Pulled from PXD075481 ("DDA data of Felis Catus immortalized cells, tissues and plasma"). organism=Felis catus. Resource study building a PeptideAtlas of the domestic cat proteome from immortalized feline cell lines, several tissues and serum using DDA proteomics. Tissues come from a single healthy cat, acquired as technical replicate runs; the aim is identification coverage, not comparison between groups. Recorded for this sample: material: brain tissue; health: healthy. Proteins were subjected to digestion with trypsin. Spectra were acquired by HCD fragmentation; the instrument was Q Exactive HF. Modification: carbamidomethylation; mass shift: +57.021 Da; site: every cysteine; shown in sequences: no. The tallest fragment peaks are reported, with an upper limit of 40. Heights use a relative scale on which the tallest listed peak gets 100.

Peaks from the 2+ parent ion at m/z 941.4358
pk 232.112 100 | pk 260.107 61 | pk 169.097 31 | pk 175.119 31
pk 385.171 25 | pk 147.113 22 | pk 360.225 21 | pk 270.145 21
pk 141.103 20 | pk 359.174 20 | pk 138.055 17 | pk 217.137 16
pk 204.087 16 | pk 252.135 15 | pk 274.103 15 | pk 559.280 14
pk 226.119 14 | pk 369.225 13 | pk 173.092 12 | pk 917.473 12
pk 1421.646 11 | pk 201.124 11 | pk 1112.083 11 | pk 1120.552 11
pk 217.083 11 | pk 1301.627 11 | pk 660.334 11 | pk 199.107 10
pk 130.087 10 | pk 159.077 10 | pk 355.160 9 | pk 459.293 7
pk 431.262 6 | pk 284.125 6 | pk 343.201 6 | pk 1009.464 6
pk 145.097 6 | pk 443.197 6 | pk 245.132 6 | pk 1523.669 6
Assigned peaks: 147.113 (y1 +K); 360.225 (y4 +AAA); 431.262 (y5 +A); 1009.464 (y11); 245.132 (b2 +IM); 130.087 (y1-NH3); 201.124 (y2-NH3); 343.201 (y4-NH3); 443.197 (b4-H2O); 217.137 (a2)
Leading candidate: IMSEGVQQSGSMSEAAAAK (0.90)
Modifications: none
Chemical formula: C75H128N22O30S2
Theoretical neutral mass: 1880.8608 Da
Precursor error: -2.0 ppm
Intensity explained: 17%
Bond coverage: 5 of 18
Protein: Reticulon (RTN3, A0ABI8AGP9)
Position in protein: 589-607
Observed mass: 1880.857 Da
Order taken from the database: I1-M2, S3-Q8, S9-E14
Probable co-eluting peptide: CVVTGEDGSESEATVNVK (2+), giving 260.107 (b2); 359.174 (b3); 459.293 (y4); 1120.552 (y11); 1421.646 (y14)